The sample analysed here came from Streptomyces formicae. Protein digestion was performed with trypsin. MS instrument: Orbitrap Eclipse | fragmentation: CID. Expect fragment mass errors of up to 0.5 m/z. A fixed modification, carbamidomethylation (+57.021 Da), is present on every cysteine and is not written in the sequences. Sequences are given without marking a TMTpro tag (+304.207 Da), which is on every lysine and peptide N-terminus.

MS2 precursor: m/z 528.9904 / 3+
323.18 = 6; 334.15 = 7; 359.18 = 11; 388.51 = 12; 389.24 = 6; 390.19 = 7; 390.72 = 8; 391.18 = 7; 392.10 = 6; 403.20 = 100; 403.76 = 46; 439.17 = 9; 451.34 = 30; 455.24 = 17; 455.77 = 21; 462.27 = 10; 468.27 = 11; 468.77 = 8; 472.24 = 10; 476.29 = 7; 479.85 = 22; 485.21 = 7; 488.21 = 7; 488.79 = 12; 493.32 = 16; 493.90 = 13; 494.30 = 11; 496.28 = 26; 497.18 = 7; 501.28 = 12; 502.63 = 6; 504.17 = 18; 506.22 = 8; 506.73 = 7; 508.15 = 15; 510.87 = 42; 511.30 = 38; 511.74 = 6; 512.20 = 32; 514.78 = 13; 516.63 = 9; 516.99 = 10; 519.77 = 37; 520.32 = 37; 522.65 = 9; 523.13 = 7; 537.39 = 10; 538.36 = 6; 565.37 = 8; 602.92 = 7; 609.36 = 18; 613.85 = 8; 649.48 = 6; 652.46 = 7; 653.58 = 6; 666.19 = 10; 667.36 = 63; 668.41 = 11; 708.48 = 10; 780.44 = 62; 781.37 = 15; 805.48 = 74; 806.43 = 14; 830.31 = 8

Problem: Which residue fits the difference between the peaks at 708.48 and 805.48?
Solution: The gap equals 97.00 and corresponds to proline (P), which has a residue mass of 97.05.

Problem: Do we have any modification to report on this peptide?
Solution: Modifications to report: none.

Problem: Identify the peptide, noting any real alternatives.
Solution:
* AGAYLPVIHALR (confidence 0.99)

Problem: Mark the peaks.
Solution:
m/z 359.18: y(3)
m/z 403.20: y(7)(2+)
m/z 439.17: b(6)(2+)
m/z 476.29: a(3)
m/z 488.79: b(7)(2+)
m/z 496.28: y(4)
m/z 497.18: y(4) 13C
m/z 609.36: y(5)
m/z 613.85: b(9)(2+)
m/z 667.36: b(4)
m/z 668.41: b(4) 13C
m/z 708.48: y(6)
m/z 780.44: b(5)
m/z 781.37: b(5) 13C
m/z 805.48: y(7)
m/z 806.43: y(7) 13C

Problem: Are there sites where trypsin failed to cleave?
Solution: None were missed.